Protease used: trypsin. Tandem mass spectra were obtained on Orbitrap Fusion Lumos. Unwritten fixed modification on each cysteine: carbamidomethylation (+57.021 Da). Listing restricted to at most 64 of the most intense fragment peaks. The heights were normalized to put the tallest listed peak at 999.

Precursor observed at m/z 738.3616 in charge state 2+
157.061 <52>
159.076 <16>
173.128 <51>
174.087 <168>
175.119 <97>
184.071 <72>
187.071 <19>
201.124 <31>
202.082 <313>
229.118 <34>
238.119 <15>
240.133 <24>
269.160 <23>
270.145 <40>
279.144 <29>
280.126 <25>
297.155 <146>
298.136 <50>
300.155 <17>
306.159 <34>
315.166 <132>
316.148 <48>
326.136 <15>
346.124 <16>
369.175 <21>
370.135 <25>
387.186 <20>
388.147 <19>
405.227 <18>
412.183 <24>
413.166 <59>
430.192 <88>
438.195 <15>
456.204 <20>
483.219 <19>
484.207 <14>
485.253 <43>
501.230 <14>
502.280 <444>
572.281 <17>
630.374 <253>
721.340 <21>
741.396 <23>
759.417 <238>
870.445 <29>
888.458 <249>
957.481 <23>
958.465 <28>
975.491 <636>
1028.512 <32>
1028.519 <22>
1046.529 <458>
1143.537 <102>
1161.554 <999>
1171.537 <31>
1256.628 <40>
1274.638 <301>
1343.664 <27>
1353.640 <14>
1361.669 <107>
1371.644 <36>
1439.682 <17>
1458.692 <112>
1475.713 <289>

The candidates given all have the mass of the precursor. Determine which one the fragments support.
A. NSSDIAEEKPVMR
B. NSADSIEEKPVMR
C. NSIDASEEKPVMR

Which one? C, NSIDASEEKPVMR.

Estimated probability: 0.99
What each peak is: y1 at 175.119; y2 at 306.159; y3 at 405.227; y4 at 502.280; y5 at 630.374; y6 at 759.417; y7 at 888.458; y8 at 975.491; y9 at 1046.529; y10 at 1161.554; y11 at 1274.638; y12 at 1361.669; b2 at 202.082; b3 at 315.166; b4 at 430.192; b5 at 501.230; y4-NH3 at 485.253; y7-H2O at 870.445; y8-H2O at 957.481; y8-NH3 at 958.465; y9-H2O at 1028.519; y10-H2O at 1143.537; y10-H2O++ at 572.281; y11-H2O at 1256.628; y12-H2O at 1343.664; b2-H2O at 184.071; b3-H2O at 297.155; b3-NH3 at 298.136; b4-H2O at 412.183; b4-NH3 at 413.166; b5-H2O at 483.219; b5-NH3 at 484.207; a2 at 174.087; parent at 1475.713; int(AS) at 159.076; int(SI-CO) at 173.128; int(DA) at 187.071; int(SI) at 201.124; int(ID) at 229.118; int(IDA) at 300.155; int(SID) at 316.148; int(SEE) at 346.124; int(EEK-H2O) at 369.175; int(EEK) at 387.186